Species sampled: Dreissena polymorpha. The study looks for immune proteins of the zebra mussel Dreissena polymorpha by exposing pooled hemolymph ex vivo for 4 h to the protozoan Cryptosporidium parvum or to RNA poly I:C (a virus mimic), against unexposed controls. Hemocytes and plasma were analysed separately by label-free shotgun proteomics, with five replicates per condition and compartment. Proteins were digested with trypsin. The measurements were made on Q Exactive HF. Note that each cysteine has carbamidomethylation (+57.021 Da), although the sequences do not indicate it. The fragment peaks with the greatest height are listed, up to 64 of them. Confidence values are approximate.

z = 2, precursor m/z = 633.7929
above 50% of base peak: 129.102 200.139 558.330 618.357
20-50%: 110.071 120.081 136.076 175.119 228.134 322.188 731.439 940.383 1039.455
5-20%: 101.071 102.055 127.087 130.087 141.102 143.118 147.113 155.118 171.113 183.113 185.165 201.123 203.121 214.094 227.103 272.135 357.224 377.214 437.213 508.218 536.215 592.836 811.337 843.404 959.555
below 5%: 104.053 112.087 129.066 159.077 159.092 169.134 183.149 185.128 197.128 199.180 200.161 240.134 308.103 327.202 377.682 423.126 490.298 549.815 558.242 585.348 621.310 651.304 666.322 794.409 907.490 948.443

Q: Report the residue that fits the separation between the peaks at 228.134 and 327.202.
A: Subtraction gives 99.068, which matches the residue mass of valine (V) (99.068).

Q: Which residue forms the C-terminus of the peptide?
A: Arginine, R.

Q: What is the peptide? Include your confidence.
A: NIVECVDDFR, probability 99%

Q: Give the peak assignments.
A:
102.055 → imm E
112.087 → imm R-NH3
120.081 → imm F
175.119 → y1
200.139 → a2
228.134 → b2
322.188 → y2
327.202 → b3
437.213 → y3
651.304 → y5
811.337 → y6
940.383 → y7
1039.455 → y8

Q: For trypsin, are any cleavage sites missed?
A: No site was missed.

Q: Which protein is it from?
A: DDHD domain-containing protein (DPMN_034193, A0A9D4M858), residues 456 to 465.